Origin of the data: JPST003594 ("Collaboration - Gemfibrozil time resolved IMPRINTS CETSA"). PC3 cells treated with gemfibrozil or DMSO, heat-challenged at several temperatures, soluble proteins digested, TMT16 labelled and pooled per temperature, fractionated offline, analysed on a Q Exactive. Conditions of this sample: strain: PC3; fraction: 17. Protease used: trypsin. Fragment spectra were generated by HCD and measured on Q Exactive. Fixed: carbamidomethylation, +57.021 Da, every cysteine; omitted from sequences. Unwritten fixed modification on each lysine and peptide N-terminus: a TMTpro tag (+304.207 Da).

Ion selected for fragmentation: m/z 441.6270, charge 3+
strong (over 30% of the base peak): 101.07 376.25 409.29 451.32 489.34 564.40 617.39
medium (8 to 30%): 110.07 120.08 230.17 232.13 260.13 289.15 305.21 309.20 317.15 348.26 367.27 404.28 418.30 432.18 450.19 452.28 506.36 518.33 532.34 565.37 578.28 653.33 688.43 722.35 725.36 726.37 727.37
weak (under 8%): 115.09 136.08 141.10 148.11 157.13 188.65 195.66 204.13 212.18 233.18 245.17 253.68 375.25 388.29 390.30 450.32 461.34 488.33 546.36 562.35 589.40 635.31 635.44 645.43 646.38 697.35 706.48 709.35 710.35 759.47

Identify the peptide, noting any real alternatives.
ALQAALK, 90%

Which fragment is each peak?
101.07: immonium Q, 305.21: intact tag, 348.26: a1, 376.25: b1, 451.32: y1, 461.34: a2, 489.34: b2, 564.40: y2, 589.40: a3, 617.39: b3, 635.44: y3, 688.43: b4, 706.48: y4, 759.47: b5

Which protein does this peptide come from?
Actin-related protein 2/3 complex subunit 5 (ARPC5, O15511), residues 54 to 60; number of other genes with the same peptide: 1.

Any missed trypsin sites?
The peptide contains none.

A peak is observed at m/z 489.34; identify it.
What appears at m/z 489.34 is b2, namely the first 2 residues (AL), charge 1+.

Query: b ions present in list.
b1, b2, b3, b4 and b5.